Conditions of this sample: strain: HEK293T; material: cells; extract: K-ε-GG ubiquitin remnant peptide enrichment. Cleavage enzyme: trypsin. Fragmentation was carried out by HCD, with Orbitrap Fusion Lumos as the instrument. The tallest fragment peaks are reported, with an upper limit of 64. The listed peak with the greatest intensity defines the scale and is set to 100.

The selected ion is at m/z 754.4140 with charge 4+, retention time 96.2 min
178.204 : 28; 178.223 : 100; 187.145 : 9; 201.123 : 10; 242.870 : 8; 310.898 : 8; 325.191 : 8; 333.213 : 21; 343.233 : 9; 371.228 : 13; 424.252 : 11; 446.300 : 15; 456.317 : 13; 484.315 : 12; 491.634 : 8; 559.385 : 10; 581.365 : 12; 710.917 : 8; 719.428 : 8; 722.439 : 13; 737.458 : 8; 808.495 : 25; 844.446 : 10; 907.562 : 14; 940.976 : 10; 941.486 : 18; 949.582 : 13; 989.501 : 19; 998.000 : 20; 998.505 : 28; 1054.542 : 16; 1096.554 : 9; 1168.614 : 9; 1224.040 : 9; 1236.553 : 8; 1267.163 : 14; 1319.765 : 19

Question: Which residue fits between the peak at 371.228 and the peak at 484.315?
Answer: Here the gap is 113.087, a match for leucine or isoleucine (L/I) with its residue mass of 113.084.

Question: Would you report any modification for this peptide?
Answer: Yes. Modification(s): carbamidomethylation on C13 and a diglycine remnant of ubiquitin on K20.

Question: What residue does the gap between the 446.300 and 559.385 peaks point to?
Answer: Gap of 113.085 observed, consistent with residue mass 113.084 for leucine or isoleucine (L/I).

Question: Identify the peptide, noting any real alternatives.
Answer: ISLGLPVGAVINC(cam)ADNTGAK(gg)NLYIISVK
Estimated confidence: 99%
Other contenders: none

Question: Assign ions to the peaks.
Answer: 333.21 -> y3+; 446.30 -> y4+; 559.39 -> y5+; 722.44 -> y6+; 949.58 -> y8+; 1319.77 -> y11+; 710.92 -> y12++; 940.98 -> y16++; 998.00 -> y17++; 1054.54 -> y18++; 844.45 -> y23+++; 201.12 -> b2+; 371.23 -> b4+; 484.32 -> b5+; 581.37 -> b6+; 737.46 -> b8+; 808.50 -> b9+; 907.56 -> b10+; 989.50 -> y17-NH3++; 343.23 -> a4+; 456.32 -> a5+; 424.25 -> internal-PVGAV; 998.51 -> y17++ M+1